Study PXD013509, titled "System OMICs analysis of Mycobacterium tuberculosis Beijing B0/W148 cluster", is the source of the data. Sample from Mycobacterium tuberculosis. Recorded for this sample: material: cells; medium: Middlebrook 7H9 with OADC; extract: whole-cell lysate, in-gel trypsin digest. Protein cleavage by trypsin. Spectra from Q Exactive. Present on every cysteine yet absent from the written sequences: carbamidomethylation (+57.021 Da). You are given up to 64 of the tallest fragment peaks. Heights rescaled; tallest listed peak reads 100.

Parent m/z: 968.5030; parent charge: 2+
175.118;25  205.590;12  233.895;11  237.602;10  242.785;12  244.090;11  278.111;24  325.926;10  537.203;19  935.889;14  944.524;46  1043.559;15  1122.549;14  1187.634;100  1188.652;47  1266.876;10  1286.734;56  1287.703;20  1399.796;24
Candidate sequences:
1) GGYAGMLVGSVGETVAQLAR (90%)
Formula: C83H138N24O27S | Theoretical neutral mass: 1934.9884 Da | Cleavages seen: 5 of 19 | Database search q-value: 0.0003 | From protein: Universal stress protein Rv2623 (Rv2623, P9WFD7) | Protein positions: 267-286 | Protein's organism: Mycobacterium tuberculosis | Residues whose order the peaks leave open: G1-Y3, A4-M6, L7-V8, G9-V11, G12-A19
Fragment ions: 1187.634 y12, 944.524 y9, 175.118 y1, 278.111 b3, 1399.796 y14, 537.203 b6